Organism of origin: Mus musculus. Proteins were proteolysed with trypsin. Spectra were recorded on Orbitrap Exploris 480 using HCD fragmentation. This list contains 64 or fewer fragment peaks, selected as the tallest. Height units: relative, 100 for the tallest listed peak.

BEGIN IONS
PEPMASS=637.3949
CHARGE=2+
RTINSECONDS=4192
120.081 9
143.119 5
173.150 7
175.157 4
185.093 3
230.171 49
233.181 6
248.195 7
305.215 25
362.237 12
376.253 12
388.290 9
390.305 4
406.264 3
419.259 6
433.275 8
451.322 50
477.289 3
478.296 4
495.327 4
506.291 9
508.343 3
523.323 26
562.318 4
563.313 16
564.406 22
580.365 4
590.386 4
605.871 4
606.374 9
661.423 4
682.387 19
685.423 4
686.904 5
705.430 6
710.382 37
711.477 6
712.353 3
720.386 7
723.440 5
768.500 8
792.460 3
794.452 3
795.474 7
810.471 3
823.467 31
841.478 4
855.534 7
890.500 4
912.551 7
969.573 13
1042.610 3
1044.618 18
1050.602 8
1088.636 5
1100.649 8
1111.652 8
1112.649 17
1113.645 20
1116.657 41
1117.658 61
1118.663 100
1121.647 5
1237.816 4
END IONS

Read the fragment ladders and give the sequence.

The precursor at m/z 637.3949, charge 2+, has a neutral mass of 1272.775 Da.

y-ion series, C-terminus onward, starting at 19.018 (water plus a proton):
y1 451.322: +432.304 = K(+304.21)
y2 564.406: +113.084 = L/I
y3 711.477: +147.071 = F
y4 768.500: +57.023 = G
y5 855.534: +87.034 = S
y6 912.551: +57.017 = G
Mass difference, last y ion to MH+: 361.23 = G with the terminal +304.21

b series, read from the N-terminus, beginning at a proton (1.007):
b1 362.237: +361.230 = G with the terminal +304.21
b2 419.259: +57.022 = G
b3 506.291: +87.032 = S
b4 563.313: +57.022 = G
b5 710.382: +147.069 = F
b6 823.467: +113.085 = L/I
Last b ion to whole peptide (MH+, less water): 432.30 = K(+304.21)

matched_peptide = [TMTpro]-GGSGFLK[TMTpro]; calculated_mass = 1272.769 Da. The masses do not tell L from I, so that choice is not read from the ladders.

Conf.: 0.99
Assigned peaks: imm F = 120.08; intact tag = 305.22; b1 = 362.24; b2 = 419.26; y1 = 451.32; a3 = 478.30; b3 = 506.29; b4 = 563.31; y2 = 564.41; a5 = 682.39; b5 = 710.38; y3 = 711.48; y4 = 768.50; a6 = 795.47; b6 = 823.47; y5 = 855.53; y6 = 912.55